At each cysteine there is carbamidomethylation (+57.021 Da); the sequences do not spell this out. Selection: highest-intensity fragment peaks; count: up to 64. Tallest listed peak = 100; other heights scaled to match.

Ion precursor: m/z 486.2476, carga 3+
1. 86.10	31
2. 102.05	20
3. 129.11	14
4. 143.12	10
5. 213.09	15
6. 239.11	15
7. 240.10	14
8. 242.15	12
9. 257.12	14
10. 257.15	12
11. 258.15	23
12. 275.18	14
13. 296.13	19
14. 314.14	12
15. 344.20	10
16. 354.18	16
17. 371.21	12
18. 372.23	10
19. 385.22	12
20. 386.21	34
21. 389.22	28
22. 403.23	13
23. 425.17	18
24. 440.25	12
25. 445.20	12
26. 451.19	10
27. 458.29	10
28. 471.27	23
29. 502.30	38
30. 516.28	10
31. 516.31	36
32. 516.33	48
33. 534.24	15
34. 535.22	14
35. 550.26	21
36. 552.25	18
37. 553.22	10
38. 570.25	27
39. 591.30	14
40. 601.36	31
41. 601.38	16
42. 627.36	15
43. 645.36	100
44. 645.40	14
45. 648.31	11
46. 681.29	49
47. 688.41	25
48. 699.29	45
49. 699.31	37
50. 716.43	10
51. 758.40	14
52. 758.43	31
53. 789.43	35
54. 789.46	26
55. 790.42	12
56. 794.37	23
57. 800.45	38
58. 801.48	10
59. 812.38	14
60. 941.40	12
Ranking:
1) QQPDTELEIQQK [99%]
Modified residues: none; Elemental formula: C61H101N17O24; Monoisotopic mass: 1455.7205 Da; Error: +0.3 ppm; Share of listed intensity explained: 42%; Bond coverage: 6 of 11; Precursor neutral mass: 1455.721 Da; Residues the ladder does not order: Q1-T5, Q11-K12
Fragment assignments:
* 86.10 = imm(L/I)
* 102.05 = imm(E)
* 239.11 = b2-H2O
* 240.10 = b2-NH3
* 275.18 = y2
* 371.21 = y6-NH3²⁺
* 385.22 = y3-H2O
* 386.21 = y3-NH3
* 403.23 = y3
* 451.19 = b4-H2O
* 516.31 = y4
* 552.25 = b5-H2O
* 553.22 = b5-NH3
* 570.25 = b5
* 645.36 = y5
* 681.29 = b6-H2O
* 699.29 = b6
* 758.43 = y6
* 794.37 = b7-H2O
* 812.38 = b7

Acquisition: The sample comes from Homo sapiens. Raw data were re-searched with three search engines and a combined score under target-decoy FDR control. Runs are repeated analyses of the same fibroblast line, with no experimental groups. The peptides result from digestion with trypsin. Instrument = TripleTOF 5600.